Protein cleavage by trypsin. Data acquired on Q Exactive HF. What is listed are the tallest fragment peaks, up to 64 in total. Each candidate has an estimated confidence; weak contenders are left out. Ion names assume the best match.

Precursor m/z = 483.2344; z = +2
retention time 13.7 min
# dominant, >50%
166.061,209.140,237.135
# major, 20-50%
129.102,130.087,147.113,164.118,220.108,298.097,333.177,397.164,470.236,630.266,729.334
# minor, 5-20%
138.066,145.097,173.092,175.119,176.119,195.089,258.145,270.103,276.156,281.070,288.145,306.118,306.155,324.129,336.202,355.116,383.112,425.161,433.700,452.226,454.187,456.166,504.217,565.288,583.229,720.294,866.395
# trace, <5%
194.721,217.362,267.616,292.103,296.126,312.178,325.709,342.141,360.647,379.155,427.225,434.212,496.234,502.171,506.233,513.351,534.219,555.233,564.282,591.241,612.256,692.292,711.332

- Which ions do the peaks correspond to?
  147.113 = y1+ | 276.156 = y2+ | 333.177 = y3+ | 470.236 = y4+ | 630.266 = y5+ | 729.334 = y6+ | 866.395 = y7+ | 433.700 = y7++ | 237.135 = b2+ | 336.202 = b3+ | 496.234 = b4+ | 129.102 = y1-H2O+ | 130.087 = y1-NH3+ | 258.145 = y2-H2O+ | 452.226 = y4-H2O+ | 612.256 = y5-H2O+ | 209.140 = a2+ | 195.089 = internal HG | 270.103 = internal C(+57.02)H-CO | 298.097 = internal C(+57.02)H | 306.118 = internal HGE-H2O | 324.129 = internal HGE | 355.116 = internal C(+57.02)HG | 397.164 = internal HVC(+57.02) | 454.187 = internal VC(+57.02)HG

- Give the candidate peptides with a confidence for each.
  VHVC(+57.02)HGEK (confident)

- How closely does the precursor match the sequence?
  Calculated m/z: 483.2347; error: -0.7 ppm.

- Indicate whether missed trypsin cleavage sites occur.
  It has none.

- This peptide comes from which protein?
  Na(+)-translocating NADH-quinone reductase subunit A (nqrA, B4EUT4, Proteus mirabilis), residues 189 to 196.

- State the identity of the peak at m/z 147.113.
  For m/z 147.113, the assignment is y1+: the last residue (K), charge 1+.